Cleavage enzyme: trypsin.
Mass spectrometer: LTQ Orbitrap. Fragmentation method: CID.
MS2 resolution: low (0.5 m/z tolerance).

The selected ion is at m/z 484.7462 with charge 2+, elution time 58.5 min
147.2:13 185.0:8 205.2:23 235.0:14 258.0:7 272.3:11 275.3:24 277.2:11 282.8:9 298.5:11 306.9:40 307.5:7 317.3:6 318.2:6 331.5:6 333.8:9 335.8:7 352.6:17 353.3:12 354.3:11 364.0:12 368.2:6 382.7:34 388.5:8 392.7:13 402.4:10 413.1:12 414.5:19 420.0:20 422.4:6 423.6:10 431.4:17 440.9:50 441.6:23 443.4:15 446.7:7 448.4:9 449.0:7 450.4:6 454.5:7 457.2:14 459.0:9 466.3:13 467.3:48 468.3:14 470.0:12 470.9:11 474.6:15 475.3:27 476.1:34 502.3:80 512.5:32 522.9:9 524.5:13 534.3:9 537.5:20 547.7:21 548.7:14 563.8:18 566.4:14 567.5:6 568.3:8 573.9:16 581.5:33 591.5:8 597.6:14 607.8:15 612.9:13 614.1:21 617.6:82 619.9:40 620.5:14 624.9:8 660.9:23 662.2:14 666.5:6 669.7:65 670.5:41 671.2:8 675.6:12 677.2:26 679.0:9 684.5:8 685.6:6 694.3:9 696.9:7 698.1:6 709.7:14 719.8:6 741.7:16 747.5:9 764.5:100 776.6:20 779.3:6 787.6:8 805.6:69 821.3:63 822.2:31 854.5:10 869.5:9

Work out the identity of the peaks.
- 147.2: y1+ +K
- 275.3: y2+ +Q
- 388.5: y3+ +L
- 502.3: y4+ +N
- 617.6: y5+ +D
- 764.5: y6+ +F
- 382.7: y6++
- 821.3: y7+ +G
- 205.2: b2+ +FG
- 467.3: b4+ +FD
- 581.5: b5+ +N
- 694.3: b6+ +L
- 476.1: p-H2O++
- 468.3: b4+ isotope
- 822.2: y7+ isotope

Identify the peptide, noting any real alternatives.
FGFDNLQK
Estimated confidence: 99%
Runners-up: none found